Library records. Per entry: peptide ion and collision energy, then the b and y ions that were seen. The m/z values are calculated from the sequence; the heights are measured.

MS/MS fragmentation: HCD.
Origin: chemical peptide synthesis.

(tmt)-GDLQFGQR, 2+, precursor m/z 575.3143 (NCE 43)
peak 175.12 83 <y1>
peak 287.19 10 <b1>
peak 303.18 5 <y2>
peak 360.20 13 <y3>
peak 402.22 100 <b2>
peak 507.27 12 <y4>
peak 515.30 42 <b3>
peak 635.33 5 <y5>
peak 643.36 51 <b4>
peak 748.41 36 <y6>
peak 790.43 7 <b5>
peak 847.45 8 <b6>
peak 863.44 3 <y7>

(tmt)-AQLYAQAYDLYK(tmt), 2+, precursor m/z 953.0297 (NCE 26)
peak 301.21 36 <b1>
peak 376.28 60 <y1>
peak 429.27 57 <b2>
peak 539.34 36 <y2>
peak 542.35 61 <b3>
peak 652.42 100 <y3>
peak 705.41 62 <b4>
peak 767.45 25 <y4>
peak 776.45 41 <b5>
peak 802.93 2 <y11++>
peak 904.51 43 <b6>
peak 930.51 38 <y5>
peak 975.55 33 <b7>
peak 1001.55 36 <y6>
peak 1129.61 26 <y7>
peak 1138.61 15 <b8>
peak 1200.65 46 <y8>
peak 1253.64 63 <b9>
peak 1363.71 38 <y9>
peak 1366.72 16 <b10>
peak 1476.79 16 <y10>
peak 1529.78 13 <b11>
peak 1604.85 12 <y11>

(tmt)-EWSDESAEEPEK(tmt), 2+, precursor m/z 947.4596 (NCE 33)
peak 359.21 41 <b1>
peak 376.28 43 <y1>
peak 505.32 4 <y2>
peak 545.29 17 <b2>
peak 602.37 100 <y3>
peak 632.32 10 <b3>
peak 731.41 23 <y4>
peak 747.35 46 <b4>
peak 860.46 10 <y5>
peak 876.39 20 <b5>
peak 931.49 12 <y6>
peak 963.43 15 <b6>
peak 1018.53 16 <y7>
peak 1034.46 12 <b7>
peak 1147.57 15 <y8>
peak 1163.51 23 <b8>
peak 1262.59 6 <y9>
peak 1292.55 33 <b9>
peak 1349.63 8 <y10>
peak 1389.60 2 <b10>
peak 1518.64 5 <b11>
peak 1535.71 5 <y11>

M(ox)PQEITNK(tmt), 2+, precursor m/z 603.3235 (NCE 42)
peak 245.10 17 <b2>
peak 373.15 7 <b3>
peak 376.28 50 <y1>
peak 490.32 42 <y2>
peak 591.37 100 <y3>
peak 704.45 41 <y4>
peak 833.49 37 <y5>
peak 961.55 10 <y6>

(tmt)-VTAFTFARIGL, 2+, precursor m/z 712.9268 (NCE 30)
peak 329.24 67 <b1>
peak 562.33 67 <b8++>
peak 749.44 33 <b5>
peak 1096.61 100 <y10>